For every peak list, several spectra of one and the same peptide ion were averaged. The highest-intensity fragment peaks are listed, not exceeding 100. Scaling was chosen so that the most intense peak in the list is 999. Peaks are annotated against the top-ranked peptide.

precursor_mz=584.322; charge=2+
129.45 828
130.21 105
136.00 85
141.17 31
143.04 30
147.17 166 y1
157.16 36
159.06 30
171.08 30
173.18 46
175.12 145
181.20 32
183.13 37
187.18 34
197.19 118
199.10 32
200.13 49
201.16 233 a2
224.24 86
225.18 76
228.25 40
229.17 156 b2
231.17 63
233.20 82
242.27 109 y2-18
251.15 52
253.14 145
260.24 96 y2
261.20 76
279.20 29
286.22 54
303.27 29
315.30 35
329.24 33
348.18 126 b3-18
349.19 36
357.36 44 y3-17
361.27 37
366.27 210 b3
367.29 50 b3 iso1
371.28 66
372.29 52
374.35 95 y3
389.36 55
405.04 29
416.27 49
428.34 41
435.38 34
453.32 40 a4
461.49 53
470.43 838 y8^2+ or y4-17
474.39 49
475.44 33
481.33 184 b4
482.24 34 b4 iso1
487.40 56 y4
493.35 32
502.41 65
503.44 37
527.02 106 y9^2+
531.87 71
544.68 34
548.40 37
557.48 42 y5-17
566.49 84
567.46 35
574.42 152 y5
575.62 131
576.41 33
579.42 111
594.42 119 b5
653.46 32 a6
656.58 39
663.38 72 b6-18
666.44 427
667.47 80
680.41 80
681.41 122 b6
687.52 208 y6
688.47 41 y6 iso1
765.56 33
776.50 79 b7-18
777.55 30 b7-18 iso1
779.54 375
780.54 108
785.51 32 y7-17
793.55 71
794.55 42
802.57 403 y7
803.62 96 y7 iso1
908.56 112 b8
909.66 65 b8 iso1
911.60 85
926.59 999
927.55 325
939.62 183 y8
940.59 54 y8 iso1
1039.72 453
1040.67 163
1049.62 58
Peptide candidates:
#1 DIHDISLNLK: high, 99%
Modified residues: none
Formula: C51H86N14O17
Monoisotopic mass: 1166.6295 Da
Bond coverage: 9 of 9
Residues whose order the peaks leave open: none

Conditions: The sample was sourced from Zea mays. These are HCD spectra. Fragment m/z values are accurate only to about 0.5.